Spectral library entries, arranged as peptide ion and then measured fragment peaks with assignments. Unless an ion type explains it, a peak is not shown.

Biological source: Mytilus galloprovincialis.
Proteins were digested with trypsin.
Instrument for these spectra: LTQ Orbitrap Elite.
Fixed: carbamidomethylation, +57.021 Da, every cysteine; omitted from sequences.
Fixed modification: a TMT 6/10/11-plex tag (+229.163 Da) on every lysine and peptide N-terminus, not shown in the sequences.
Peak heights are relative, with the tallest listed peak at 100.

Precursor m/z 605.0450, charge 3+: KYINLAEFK
120.080 15 immonium F
136.076 19 immonium Y
230.170 100 whole tag
376.276 41 y(1)
523.343 60 y(2)
587.427 9 b(1)
652.387 37 y(3)
723.422 48 y(4)
750.489 19 b(2)
950.546 29 y(6)
977.624 28 b(4)
1063.633 15 y(7)
1226.693 10 y(8)
Est. probability: 99%

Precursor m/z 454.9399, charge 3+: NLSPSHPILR
110.071 100 immonium H
175.119 33 y(1)
183.149 13 int PI-CO
211.144 11 int PI
230.170 29 whole tag
271.177 14 y(2)-NH3
288.203 10 y(2)
344.213 26 b(1)
401.287 12 y(3)
429.302 15 a(2)
457.297 31 b(2)
481.313 12 y(4)-NH3
498.340 82 y(4)
526.319 11 b(3)-H2O
544.329 46 b(3)
635.398 6 y(5)
700.420 18 a(5)
710.404 14 b(5)-H2O
722.432 8 y(6)
728.415 26 b(5)
819.486 8 y(7)
Est. probability: 99%

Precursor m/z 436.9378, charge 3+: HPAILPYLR
110.071 38 immonium H
136.076 21 immonium Y
158.093 12 y(1)-NH3
175.119 56 y(1)
230.170 77 whole tag
271.177 16 y(2)-NH3
339.234 17 a(1)
367.230 96 b(1)
451.267 12 y(3)
531.293 15 y(4)-NH3
535.318 52 b(3)
548.318 100 y(4)
648.403 16 b(4)
661.402 19 y(5)
774.485 14 y(6)
Est. probability: 99%

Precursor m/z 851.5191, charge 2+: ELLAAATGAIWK
230.170 100 whole tag
359.213 82 b(1)
376.273 31 y(1)
472.297 59 b(2)
585.380 51 b(3)
656.416 82 b(4)
798.489 47 b(6)
1027.590 52 b(9)
Est. probability: 99%

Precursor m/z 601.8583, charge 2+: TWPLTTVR
158.092 15 y(1)-NH3
175.119 85 y(1)
230.170 90 whole tag
303.222 26 a(1)
312.190 12 int PLT
331.217 55 b(1)
476.284 11 y(4)
489.299 12 a(2)
517.297 100 b(2)
669.394 22 y(6)-NH3
686.418 83 y(6)
699.438 13 a(4)
727.434 27 b(4)
810.468 14 b(5)-H2O
828.477 19 b(5)
855.469 11 y(7)-NH3
872.495 33 y(7)
929.523 15 b(6)
Est. probability: 99%